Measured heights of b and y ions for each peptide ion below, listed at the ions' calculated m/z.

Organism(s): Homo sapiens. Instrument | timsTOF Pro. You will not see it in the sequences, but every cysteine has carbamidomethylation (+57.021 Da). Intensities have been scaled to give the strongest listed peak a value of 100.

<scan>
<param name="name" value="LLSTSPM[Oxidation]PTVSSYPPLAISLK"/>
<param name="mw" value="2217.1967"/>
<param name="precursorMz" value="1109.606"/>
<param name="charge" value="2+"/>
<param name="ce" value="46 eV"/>
<MZ>227.175 314.207 347.229 531.350 741.487 838.540 944.476 1130.576 1175.667 1217.608 1274.735</MZ>
<intensity>100 20 49 45 45 41 15 51 29 27 33</intensity>
<ann>"b2" "b3" "y3" "y5" "y7" "y8" "b9" "b11" "y11" "b12" "y12"</ann>
</scan>

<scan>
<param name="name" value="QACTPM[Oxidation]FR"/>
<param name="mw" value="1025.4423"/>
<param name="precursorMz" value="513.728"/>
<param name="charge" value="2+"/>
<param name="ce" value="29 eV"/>
<MZ>322.187 360.134 469.223 566.276 667.323 827.354 898.391</MZ>
<intensity>71 67 43 100 60 76 27</intensity>
<ann>"y2" "b3" "y3" "y4" "y5" "y6" "y7"</ann>
</scan>

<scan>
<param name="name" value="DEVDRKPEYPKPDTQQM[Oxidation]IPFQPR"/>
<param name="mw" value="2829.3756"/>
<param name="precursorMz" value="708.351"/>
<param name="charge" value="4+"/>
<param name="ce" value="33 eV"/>
<MZ>245.077 322.679 400.230 420.714 452.739 516.768 547.299 566.767 580.798 615.273 615.293 644.352 679.341 688.835 743.368 757.436 785.381 835.905 849.935 899.934 904.471 931.467 963.963 969.464 1032.530 1037.481 1094.023 1132.527</MZ>
<intensity>29 13 8 17 17 25 14 14 16 16 11 100 17 19 12 24 8 2 10 16 9 17 12 9 5 14 19 2</intensity>
<ann>"b2" "y5(2+)" "y3" "b7(2+)" "y7(2+)" "y8(2+)" "y4" "b9(2+)" "y9(2+)" "b5" "b10(2+)" "y5" "b11(2+)" "y11(2+)" "b6" "y6" "b13(2+)" "b14(2+)" "y14(2+)" "b15(2+)" "y7" "y15(2+)" "b16(2+)" "b8" "y8" "b17(2+)" "b18(2+)" "b9"</ann>
</scan>

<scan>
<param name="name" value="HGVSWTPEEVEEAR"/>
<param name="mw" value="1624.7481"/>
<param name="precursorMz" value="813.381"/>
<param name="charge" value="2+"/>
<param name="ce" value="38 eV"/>
<MZ>375.199 381.188 567.267 603.310 668.315 732.352 894.410 958.448 1059.495 1245.575 1332.607 1380.607 1431.675 1451.644</MZ>
<intensity>100 70 73 30 81 39 12 79 73 11 36 47 29 29</intensity>
<ann>"y3" "b4" "b5" "y5" "b6" "y6" "b8" "y8" "y9" "y10" "y11" "b12" "y12" "b13"</ann>
</scan>

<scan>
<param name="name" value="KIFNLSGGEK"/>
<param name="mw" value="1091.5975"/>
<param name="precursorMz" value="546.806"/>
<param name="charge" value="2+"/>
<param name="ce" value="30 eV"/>
<MZ>333.177 389.255 390.198 477.230 503.298 590.314 704.357 817.457 851.426 946.499 964.510</MZ>
<intensity>66 52 84 30 54 51 49 38 93 34 100</intensity>
<ann>"y3" "b3" "y4" "y5" "b4" "y6" "y7" "b8" "y8" "b9" "y9"</ann>
</scan>

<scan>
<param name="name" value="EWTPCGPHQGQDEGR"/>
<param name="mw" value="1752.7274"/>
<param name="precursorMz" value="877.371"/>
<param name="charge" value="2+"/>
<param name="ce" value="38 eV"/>
<MZ>361.183 417.177 661.290 789.349 1023.460</MZ>
<intensity>100 20 24 80 80</intensity>
<ann>"y3" "b3" "y6" "y7" "y9"</ann>
</scan>

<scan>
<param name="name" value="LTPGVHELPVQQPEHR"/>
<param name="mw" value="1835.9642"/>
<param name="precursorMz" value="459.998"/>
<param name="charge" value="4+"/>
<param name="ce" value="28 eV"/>
<MZ>312.178 367.695 441.220 495.759 538.273 605.341 666.332 794.390 847.467 893.459 990.512</MZ>
<intensity>48 27 13 24 100 15 29 28 13 24 16</intensity>
<ann>"y2" "b7(2+)" "y3" "y8(2+)" "y4" "b6" "y5" "y6" "b8" "y7" "y8"</ann>
</scan>

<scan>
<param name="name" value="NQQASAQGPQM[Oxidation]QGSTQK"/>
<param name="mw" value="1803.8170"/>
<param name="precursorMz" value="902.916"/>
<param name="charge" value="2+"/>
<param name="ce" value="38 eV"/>
<MZ>243.109 275.171 371.167 376.219 442.204 463.251 520.273 529.237 600.274 648.331 728.332 785.354 795.367 1020.478 1077.499 1157.500 1205.558 1276.595 1285.559 1363.627 1434.664</MZ>
<intensity>40 30 68 39 88 39 37 35 62 33 100 66 57 39 57 9 54 46 27 20 35</intensity>
<ann>"b2" "y2" "b3" "y3" "b4" "y4" "y5" "b5" "b6" "y6" "b7" "b8" "y7" "y9" "y10" "b11" "y11" "y12" "b12" "y13" "y14"</ann>
</scan>

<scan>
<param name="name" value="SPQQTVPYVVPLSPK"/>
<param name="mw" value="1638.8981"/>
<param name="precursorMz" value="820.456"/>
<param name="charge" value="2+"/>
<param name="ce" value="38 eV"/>
<MZ>244.166 313.151 331.198 441.209 541.334 542.257 640.403 641.325 999.587 1099.578 1199.703 1327.762</MZ>
<intensity>50 48 78 41 100 51 61 42 37 8 14 44</intensity>
<ann>"y2" "b3" "y3" "b4" "y5" "b5" "y6" "b6" "y9" "b10" "y11" "y12"</ann>
</scan>

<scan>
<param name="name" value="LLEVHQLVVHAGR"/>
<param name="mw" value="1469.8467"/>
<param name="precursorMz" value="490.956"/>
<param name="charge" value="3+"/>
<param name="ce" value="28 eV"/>
<MZ>220.622 227.175 270.156 303.178 356.218 440.236 440.262 455.286 508.791 539.305 558.325 592.345 622.847 638.373 679.389 720.404 751.457 833.488 879.516 932.556 1016.575</MZ>
<intensity>33 24 41 13 20 41 37 17 100 86 39 17 20 38 50 18 40 24 40 13 10</intensity>
<ann>"y4(2+)" "b2" "y5(2+)" "y3" "b3" "y4" "y8(2+)" "b4" "y9(2+)" "y5" "y10(2+)" "b5" "y11(2+)" "y6" "y12(2+)" "b6" "y7" "b7" "y8" "b8" "y9"</ann>
</scan>

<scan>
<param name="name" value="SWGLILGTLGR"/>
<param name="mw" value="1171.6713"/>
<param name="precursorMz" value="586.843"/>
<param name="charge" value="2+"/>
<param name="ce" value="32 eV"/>
<MZ>274.119 331.140 444.224 503.294 616.378 729.462 899.567</MZ>
<intensity>44 57 30 44 100 82 33</intensity>
<ann>"b2" "b3" "b4" "y5" "y6" "y7" "y9"</ann>
</scan>

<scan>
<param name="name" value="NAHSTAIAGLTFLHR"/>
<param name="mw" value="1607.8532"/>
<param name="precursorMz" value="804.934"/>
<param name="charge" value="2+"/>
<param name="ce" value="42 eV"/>
<MZ>312.178 323.146 410.178 425.262 511.226 572.330 582.263 673.378 695.347 766.384 786.462 843.484 914.521 936.490 1027.605 1037.537 1098.642 1199.690 1286.722 1297.690 1423.781</MZ>
<intensity>77 79 45 51 13 25 80 99 86 61 31 100 67 26 55 29 90 63 24 77 26</intensity>
<ann>"y2" "b3" "b4" "y3" "b5" "y4" "b6" "y5" "b7" "b8" "y6" "y7" "y8" "b10" "y9" "b11" "y10" "y11" "y12" "b13" "y13"</ann>
</scan>

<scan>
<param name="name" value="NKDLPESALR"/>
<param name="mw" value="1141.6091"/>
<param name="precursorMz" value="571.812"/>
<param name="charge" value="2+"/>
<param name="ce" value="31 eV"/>
<MZ>243.145 288.203 358.172 471.256 575.315 672.367 697.352 785.452 855.421 900.479 968.505 1028.573</MZ>
<intensity>45 59 34 85 64 100 77 86 21 83 48 28</intensity>
<ann>"b2" "y2" "b3" "b4" "y5" "y6" "b6" "y7" "b8" "y8" "b9" "y9"</ann>
</scan>